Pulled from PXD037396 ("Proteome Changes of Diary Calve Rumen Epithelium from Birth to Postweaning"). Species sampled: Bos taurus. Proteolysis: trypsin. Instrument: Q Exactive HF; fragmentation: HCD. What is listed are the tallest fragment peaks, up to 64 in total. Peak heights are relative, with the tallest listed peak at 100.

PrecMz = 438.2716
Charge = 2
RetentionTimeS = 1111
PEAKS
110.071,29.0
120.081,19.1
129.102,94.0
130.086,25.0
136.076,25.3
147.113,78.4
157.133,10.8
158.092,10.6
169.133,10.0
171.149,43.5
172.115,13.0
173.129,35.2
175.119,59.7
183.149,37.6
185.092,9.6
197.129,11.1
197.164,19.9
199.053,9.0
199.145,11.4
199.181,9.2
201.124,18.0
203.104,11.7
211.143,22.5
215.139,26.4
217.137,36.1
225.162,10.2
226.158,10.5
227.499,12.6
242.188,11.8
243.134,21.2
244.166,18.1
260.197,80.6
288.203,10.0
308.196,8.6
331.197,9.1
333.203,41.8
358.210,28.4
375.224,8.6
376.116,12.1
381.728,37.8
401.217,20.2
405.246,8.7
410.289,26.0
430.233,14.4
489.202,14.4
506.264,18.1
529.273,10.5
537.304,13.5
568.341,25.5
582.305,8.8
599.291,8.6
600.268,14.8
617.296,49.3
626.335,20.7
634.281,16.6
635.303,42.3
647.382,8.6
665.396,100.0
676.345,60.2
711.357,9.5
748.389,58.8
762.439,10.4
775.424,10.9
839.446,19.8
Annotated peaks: 147.113 [y1 +K], 358.210 [y3 +PN], 568.341 [y5 +PL], 665.396 [y6 +P], 333.203 [y6(2+)], 762.439 [y7 +P], 381.728 [y7(2+)], 211.143 [b2 +IP], 308.196 [b3 +P], 405.246 [b4 +P], 129.102 [y1-18], 130.086 [y1-17], 183.149 [a2]
Interpretation: IPPPLPNK
Confidence: almost certain
Mods: none
Elemental formula: C42H70N10O10
Mass error: +1.2 ppm
Backbone bonds with an ion: 6 of 7
Neutral mass: 874.529 Da